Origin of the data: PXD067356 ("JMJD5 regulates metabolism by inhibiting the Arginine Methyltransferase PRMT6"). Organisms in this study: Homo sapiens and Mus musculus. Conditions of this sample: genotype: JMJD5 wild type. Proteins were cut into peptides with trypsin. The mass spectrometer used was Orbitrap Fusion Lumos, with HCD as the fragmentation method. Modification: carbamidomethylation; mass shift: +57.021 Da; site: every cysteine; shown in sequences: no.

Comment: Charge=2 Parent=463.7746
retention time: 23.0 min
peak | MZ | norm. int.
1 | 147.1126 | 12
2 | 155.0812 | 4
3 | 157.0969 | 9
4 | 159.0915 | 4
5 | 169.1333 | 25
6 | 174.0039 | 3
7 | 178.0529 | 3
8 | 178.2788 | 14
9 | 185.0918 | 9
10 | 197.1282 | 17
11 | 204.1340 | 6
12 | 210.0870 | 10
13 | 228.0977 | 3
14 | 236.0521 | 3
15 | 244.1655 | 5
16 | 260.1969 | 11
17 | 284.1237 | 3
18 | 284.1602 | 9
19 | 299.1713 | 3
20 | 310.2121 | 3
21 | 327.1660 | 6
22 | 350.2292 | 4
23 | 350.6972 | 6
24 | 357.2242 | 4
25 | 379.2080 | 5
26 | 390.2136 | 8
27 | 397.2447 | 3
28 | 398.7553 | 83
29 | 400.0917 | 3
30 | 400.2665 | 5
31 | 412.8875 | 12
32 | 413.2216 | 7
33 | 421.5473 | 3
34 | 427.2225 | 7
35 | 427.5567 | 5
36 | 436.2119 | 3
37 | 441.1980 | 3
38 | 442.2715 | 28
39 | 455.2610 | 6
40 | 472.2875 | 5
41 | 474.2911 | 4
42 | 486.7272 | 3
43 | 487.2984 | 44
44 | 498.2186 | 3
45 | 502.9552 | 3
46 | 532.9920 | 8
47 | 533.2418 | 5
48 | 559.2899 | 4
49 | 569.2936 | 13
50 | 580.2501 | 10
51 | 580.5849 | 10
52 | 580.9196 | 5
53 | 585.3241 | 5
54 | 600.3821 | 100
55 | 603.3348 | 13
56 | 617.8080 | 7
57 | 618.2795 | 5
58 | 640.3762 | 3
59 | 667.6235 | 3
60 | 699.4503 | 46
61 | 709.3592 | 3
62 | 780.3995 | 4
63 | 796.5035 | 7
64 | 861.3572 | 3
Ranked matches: {"(carb)-SPVISRPK": "90%"}
Formula: C40H71N13O12; Precursor error: +0.1 ppm; Intensity explained: 58%; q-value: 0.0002; From protein: Protein enabled homolog (Enah, Q03173); Location: 740-747; Stretches of unproven order: none
Ion assignments: y5 at 600.3821 | y7^2+ at 398.7553 | y6 at 699.4503 | y4 at 487.2984 | int(PV-CO) at 169.1333 | int(PV) at 197.1282 | y1 at 147.1126 | b2-H2O at 210.0870 | y7 at 796.5035 | b3 at 327.1660 | precursor-NH3^2+ at 455.2610 | y2 at 244.1655 | y3 at 400.2665 | y6^2+ at 350.2292 | int(ISR) at 357.2242 | a3 at 299.1713 | int(PVI) at 310.2121 | int(PVIS) at 397.2447 | b2 at 228.0977